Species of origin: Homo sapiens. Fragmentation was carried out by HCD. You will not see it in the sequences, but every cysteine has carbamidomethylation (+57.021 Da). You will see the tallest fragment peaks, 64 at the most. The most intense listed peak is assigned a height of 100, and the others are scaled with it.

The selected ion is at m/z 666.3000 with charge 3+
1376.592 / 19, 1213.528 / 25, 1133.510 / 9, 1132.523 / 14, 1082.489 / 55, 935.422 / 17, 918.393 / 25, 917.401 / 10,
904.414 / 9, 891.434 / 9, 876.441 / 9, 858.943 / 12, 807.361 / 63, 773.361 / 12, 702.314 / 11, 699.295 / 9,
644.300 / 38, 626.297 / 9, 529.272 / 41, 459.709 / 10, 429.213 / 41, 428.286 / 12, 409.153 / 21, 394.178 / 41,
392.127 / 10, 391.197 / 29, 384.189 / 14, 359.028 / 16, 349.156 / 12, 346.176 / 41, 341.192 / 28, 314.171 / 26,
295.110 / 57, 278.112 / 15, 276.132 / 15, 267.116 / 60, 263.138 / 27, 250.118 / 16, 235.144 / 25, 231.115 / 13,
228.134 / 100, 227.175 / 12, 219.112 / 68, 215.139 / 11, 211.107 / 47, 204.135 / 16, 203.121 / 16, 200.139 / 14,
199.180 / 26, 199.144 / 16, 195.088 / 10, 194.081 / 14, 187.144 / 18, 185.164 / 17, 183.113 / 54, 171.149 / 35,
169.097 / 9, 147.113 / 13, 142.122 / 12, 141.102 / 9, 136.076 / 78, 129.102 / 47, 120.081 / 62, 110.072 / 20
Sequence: LNYMVYMFQYDSTHGK [confident, 99%]
Chemical formula: C91H129N21O26S2
Monoisotopic mass: 1995.8859 Da
Mass error: -3.9 ppm
Intensity explained: 64%
Observed mass: 1995.878 Da
Order not fixed by the main ion series: L1-N2, M4-V5, S12-T13
Assignments: {"110.072": "imm. H", "120.081": "imm. F", "129.102": "y1-H2O", "136.076": "imm. Y", "147.113": "y1", "195.088": "internal HG", "200.139": "a2", "203.121": "internal MV-CO", "204.135": "y2", "211.107": "b2-NH3", "228.134": "b2", "231.115": "internal MV", "235.144": "internal VY-CO", "250.118": "internal NY-CO", "263.138": "internal VY", "267.116": "internal YM-CO", "276.132": "internal FQ", "278.112": "internal NY", "295.110": "internal YM", "341.192": "y3", "391.197": "b3", "394.178": "internal YMV", "409.153": "internal NYM", "529.272": "y5", "644.300": "y6", "807.361": "y7", "917.401": "y8-H2O", "918.393": "y8-NH3", "935.422": "y8", "1082.489": "y9", "1213.528": "y10", "1376.592": "y11"}